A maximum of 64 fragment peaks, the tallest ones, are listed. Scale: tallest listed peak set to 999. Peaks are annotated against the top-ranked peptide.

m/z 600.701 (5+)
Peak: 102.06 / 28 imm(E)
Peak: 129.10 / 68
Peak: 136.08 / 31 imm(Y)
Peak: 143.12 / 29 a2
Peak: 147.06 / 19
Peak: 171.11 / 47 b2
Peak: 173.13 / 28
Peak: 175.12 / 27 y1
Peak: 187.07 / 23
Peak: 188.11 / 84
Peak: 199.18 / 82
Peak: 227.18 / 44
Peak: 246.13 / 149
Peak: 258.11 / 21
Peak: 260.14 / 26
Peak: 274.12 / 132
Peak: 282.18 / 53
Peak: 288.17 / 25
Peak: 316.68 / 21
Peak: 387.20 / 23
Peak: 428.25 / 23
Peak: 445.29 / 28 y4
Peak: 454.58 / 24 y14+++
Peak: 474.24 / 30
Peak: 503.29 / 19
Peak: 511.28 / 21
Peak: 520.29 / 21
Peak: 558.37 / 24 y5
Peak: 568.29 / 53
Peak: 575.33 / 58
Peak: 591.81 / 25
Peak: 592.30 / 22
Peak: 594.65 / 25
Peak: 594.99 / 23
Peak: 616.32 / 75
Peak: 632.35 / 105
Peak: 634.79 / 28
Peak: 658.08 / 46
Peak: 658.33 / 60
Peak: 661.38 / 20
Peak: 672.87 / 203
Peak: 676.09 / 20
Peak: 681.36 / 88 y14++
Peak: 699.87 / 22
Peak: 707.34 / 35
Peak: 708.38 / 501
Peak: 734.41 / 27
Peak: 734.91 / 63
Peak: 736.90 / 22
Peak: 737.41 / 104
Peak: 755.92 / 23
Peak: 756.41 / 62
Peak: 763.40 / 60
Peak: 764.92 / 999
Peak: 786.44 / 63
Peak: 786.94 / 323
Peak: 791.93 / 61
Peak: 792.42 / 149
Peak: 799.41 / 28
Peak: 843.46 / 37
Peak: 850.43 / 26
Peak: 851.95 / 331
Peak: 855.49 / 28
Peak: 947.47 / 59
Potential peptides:
  LGEAPSFGHTIFEHDPSGAAADAYLKAAR (0.60)
Measured neutral mass: 2998.469 Da

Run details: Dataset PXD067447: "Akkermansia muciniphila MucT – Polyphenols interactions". Organism(s): Akkermansia muciniphila ATCC BAA-835. Conditions of this sample: strain: MucT (ATCC BAA-835); material: cells; medium: basal medium; treatment: vehicle control; time: 12 h. Cleavage enzyme: trypsin. The spectra come from Orbitrap Exploris 480, and fragmentation was by HCD.